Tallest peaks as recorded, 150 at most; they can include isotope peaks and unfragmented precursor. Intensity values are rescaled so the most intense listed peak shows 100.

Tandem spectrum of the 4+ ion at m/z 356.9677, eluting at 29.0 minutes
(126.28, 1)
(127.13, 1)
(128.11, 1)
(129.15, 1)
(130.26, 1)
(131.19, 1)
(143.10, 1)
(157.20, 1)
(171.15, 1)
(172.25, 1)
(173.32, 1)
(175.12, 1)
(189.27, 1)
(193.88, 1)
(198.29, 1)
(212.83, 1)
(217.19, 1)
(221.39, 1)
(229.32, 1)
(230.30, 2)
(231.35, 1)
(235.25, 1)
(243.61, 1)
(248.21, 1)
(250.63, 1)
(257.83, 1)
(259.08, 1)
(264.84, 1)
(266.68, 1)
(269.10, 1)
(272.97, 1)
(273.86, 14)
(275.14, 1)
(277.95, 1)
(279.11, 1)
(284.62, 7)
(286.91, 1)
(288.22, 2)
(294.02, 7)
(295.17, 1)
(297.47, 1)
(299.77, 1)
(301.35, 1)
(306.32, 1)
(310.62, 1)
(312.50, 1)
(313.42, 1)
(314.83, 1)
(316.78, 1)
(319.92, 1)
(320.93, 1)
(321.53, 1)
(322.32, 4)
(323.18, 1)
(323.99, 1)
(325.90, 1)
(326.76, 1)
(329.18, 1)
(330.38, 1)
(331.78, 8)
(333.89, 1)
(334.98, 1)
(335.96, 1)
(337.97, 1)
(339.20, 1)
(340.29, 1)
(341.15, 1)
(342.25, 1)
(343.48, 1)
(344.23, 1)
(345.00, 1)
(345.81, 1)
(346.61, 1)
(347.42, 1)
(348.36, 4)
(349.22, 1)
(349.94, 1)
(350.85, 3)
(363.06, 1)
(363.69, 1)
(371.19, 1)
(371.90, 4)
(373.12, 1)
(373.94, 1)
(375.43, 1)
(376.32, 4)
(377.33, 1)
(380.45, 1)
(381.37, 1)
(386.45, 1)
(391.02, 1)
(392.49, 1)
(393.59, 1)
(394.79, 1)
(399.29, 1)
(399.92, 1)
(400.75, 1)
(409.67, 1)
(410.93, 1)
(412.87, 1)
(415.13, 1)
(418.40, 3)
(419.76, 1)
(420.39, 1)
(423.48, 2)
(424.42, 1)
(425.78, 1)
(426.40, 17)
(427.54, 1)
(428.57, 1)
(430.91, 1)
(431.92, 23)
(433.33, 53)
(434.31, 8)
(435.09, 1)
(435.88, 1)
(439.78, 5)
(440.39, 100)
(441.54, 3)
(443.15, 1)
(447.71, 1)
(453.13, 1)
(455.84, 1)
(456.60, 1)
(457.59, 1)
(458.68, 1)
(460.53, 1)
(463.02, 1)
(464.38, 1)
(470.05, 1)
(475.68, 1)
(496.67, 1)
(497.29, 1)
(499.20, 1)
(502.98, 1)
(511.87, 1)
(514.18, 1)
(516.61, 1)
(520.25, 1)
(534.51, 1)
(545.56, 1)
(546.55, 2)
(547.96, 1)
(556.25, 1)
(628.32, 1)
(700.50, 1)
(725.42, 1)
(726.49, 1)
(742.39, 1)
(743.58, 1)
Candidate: (+229.16)-RQNNHIGK(+229.16), 0.90
Theoretical neutral mass: 1423.8414 Da | Precursor mass error: +0.2 ppm | Intensity explained: 66% | Cleavages seen: 4 of 7 | From protein: 60S ribosomal protein L11 (PAPYR_9402, A0ABQ8UFL0) | Organism: Paratrimastix pyriformis | Neutral mass: 1423.842 Da | Order not shown by the fragments: R1-N4
Identified fragments: y3++ at 273.86 | b5+++ at 294.02 | b6+++ at 331.78 | b7+++ at 350.85 | b4++ at 371.90 | y1 at 376.32 | y1 isotope at 377.33 | y2 at 433.33 | y2 isotope at 434.31 | b5++ at 440.39

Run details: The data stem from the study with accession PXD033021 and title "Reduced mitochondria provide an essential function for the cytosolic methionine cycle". Sampled organism(s): Paratrimastix pyriformis. Sample conditions: material: cells; tmt channels: differential centrifugation subcellular fractions (LOPIT). Protease used: trypsin. The fragmentation method was CID, and the measurements were made on Orbitrap Fusion. Fragments were measured at unit resolution, so match them within 0.5 m/z.